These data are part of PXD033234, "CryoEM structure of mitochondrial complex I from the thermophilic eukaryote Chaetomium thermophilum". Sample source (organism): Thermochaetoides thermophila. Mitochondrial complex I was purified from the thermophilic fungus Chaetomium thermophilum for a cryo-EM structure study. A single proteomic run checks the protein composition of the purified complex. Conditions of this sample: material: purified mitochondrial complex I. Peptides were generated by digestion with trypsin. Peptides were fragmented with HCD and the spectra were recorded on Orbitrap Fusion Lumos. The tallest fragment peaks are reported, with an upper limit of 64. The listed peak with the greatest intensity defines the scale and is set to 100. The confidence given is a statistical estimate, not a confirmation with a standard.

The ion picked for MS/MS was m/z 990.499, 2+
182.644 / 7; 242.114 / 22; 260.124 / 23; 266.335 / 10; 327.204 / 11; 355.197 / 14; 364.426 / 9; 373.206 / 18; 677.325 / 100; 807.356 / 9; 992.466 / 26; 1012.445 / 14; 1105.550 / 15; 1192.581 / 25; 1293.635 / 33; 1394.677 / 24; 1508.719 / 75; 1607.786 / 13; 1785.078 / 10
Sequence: TGTLVNTTSLSIDPEEFR
Confidence: 99%
Modifications: none | Matched intensity: 87% | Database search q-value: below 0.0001 | Protein match: Putative chaperone binding protein (CTHT_0043630, G0S8W2) | Protein positions: 189-206 | Residues whose order the peaks leave open: T1-T3, S11-D13, P14-R18
Annotation:
b(3)-H2O: 242.114
b(3): 260.124
internal-LVN: 327.204
b(4)-H2O: 355.197
b(4): 373.206
y(5): 677.325
y(8): 992.466
y(9): 1105.550
y(10): 1192.581
y(11): 1293.635
y(12): 1394.677
y(13): 1508.719
y(14): 1607.786